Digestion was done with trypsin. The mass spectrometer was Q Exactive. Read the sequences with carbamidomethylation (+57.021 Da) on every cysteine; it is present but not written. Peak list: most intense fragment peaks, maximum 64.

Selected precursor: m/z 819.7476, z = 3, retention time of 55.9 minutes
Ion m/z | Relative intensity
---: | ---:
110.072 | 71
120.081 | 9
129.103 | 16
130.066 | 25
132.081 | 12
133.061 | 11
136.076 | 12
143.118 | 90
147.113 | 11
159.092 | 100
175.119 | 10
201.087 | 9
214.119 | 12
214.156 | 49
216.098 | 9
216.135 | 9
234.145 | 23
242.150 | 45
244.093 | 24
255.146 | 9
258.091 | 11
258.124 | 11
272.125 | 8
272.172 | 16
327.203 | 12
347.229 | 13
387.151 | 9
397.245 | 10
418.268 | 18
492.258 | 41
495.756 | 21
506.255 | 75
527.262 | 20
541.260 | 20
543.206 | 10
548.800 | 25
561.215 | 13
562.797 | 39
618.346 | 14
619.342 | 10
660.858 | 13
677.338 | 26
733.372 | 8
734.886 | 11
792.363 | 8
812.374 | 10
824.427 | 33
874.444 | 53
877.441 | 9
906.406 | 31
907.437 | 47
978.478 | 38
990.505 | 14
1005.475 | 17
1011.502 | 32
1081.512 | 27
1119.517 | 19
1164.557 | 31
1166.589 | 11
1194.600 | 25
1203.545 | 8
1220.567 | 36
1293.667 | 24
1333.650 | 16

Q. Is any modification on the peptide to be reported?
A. No reportable modification.

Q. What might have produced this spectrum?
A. DQVIRFDHLITNVNDNYQPR - near certain, 99%

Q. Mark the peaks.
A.
506.26: b8²⁺
110.07: imm(H)
874.44: b7
562.80: b9²⁺
1220.57: y10
824.43: b14-H2O²⁺
1011.50: b8
906.41: y7
677.34: y5
244.09: b2
1119.52: y9
1005.48: y8
1333.65: y11
272.17: y2
660.86: b11-H2O²⁺
136.08: imm(Y)
175.12: y1
619.34: b10²⁺
120.08: imm(F)
255.15: y2-NH3
216.10: a2
1203.55: y10-NH3
792.36: y6

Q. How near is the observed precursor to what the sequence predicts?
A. The error is +0.5 ppm relative to the theoretical m/z of 819.7472.

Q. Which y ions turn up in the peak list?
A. y1, y2, y5, y6, y7, y8, y9, y10 and y11.